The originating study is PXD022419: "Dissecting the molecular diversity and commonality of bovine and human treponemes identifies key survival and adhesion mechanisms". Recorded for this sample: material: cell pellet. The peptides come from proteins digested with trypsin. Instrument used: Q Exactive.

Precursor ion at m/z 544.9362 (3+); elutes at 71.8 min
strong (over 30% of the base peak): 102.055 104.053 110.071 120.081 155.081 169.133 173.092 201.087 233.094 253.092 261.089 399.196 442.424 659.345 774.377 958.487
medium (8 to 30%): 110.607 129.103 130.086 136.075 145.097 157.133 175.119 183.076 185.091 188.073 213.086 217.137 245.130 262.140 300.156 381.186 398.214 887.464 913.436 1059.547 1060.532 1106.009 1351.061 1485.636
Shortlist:
* EALMETALDLFHDK (confidence 99%)
PTMs: none; Calculated monoisotopic mass: 1631.7865 Da; Matched intensity: 72%; Bonds covered: 8 of 13; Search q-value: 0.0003; Protein match: HTH tetR-type domain-containing protein (HMPREF9195_01205, A0AA87NQP4); Position in protein: 15-28; Observed mass: 1631.787 Da
Peak assignments: a1 at 102.055, immonium M at 104.053, immonium H at 110.071, immonium F at 120.081, y1-H2O at 129.103, y1-NH3 at 130.086, a2 at 173.092, b2-H2O at 183.076, b2 at 201.087, internal LM-CO at 217.137, internal ME-CO at 233.094, internal LM at 245.130, internal HD at 253.092, internal ME at 261.089, y2 at 262.140, internal ALD at 300.156, y3-H2O at 381.186, y3 at 399.196, y5 at 659.345, y6 at 774.377, y7 at 887.464, y8 at 958.487, y9 at 1059.547